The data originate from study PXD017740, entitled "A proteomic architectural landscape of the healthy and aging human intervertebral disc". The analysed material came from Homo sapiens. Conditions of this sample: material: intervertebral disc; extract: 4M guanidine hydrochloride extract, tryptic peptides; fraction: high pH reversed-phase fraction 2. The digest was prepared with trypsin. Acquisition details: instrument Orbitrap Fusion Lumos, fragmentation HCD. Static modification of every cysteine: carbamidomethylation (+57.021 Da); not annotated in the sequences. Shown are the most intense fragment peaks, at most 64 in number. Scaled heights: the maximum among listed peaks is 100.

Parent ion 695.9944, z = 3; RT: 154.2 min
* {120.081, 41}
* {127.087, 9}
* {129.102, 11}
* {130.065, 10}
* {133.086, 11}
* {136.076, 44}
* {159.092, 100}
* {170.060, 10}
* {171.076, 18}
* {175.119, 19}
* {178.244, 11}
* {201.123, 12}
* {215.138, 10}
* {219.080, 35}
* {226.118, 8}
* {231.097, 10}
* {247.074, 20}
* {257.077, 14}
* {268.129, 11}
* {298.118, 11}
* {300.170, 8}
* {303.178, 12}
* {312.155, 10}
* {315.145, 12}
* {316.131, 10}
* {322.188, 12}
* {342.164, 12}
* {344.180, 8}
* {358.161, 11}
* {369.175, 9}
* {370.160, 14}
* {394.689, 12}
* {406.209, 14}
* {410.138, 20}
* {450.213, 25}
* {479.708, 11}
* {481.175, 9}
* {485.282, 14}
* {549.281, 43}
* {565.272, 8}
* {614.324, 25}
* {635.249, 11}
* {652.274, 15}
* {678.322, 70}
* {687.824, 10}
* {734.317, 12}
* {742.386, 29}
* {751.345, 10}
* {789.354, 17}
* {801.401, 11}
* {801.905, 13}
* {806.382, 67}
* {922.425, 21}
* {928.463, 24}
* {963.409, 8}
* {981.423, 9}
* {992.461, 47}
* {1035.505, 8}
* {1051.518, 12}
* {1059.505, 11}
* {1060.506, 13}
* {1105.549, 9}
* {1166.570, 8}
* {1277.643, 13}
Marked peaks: 175.12 (y1+ +R), 303.18 (y2+ +Q), 450.21 (y3+ +M(+15.99)), 549.28 (y4+ +V), 678.32 (y5+ +E), 806.38 (y6+ +Q), 992.46 (y7+ +W), 1105.55 (y8+ +I), 247.07 (b2+ +DM), 410.14 (b3+ +Y), 481.18 (b4+ +A), 652.27 (b5+ +K(+43.01)), 751.35 (b6+ +V), 485.28 (y4-CH4SO+), 614.32 (y5-CH4SO+), 742.39 (y6-CH4SO+), 789.35 (y6-NH3+), 394.69 (y6-H2O++), 928.46 (y7-CH4SO+), 635.25 (b5-NH3+), 734.32 (b6-NH3+), 219.08 (a2+), 201.12 (internal VT), 231.10 (internal TE), 300.17 (internal IW), 315.15 (internal WQ), 344.18 (internal TEI), 406.21 (internal YAK(+43.01)), 136.08 (imm. Y), 159.09 (imm. W)
Peptide: DMYAK(+43.01)VTEIWQEVM(+15.99)QR 90%
Modified residues: carbamylation on K5 and oxidation on M14
Formula: C90H140N24O29S2
Mass error: -2.2 ppm
Neutral mass: 2084.961 Da